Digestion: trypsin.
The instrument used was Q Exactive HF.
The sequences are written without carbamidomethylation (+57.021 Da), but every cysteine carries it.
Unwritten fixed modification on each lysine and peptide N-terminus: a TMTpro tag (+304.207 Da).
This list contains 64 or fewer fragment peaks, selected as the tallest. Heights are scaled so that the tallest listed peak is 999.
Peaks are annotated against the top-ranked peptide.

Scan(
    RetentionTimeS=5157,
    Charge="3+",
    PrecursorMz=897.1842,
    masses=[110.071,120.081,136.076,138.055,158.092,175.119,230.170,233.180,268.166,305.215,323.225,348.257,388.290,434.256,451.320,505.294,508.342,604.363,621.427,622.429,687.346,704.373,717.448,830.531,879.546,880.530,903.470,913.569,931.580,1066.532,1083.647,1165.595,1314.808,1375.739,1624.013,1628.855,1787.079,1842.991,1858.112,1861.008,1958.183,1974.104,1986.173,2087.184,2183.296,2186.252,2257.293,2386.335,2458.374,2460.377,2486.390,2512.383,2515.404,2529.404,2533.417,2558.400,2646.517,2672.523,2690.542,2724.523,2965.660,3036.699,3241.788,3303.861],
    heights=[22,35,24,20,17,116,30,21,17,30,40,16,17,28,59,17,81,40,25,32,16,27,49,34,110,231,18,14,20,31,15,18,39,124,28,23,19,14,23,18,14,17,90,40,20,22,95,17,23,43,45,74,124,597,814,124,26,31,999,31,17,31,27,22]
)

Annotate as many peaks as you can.
y_1+ +R: 175.119
y_6+: 704.373
y_8+ +AQ: 903.470
y_9+ +Y: 1066.532
y_10+ +V: 1165.595
y_12+ +PI: 1375.739
b_1+ +E: 434.256
b_2+ +A: 505.294
b_3+ +V: 604.363
b_4+ +L: 717.448
b_5+ +I: 830.531
b_6+ +T: 931.580
b_9+ +LNR: 1314.808
b_12+ +PIV: 1624.013
b_13+ +Y: 1787.079
b_14+ +A: 1858.112
b_15+ +Q: 1986.173
b_20+: 2515.404
y_1-NH3+: 158.092
y_6-NH3+: 687.346
y_14-NH3+: 1628.855
y_16-NH3+: 1842.991
b_6-H2O+: 913.569
a_15+: 1958.183
int. PVA: 268.166
imm(F): 120.081
imm(Y): 136.076
whole tag: 305.215

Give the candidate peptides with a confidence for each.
{"EAVLITLNRPIVYAQPVAFDR": "99%"}

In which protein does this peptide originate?
Bridge-like lipid transfer protein family member 1 (Bltp1, F1LVK0), residues 3243 to 3263; number of other genes with the same peptide: 1.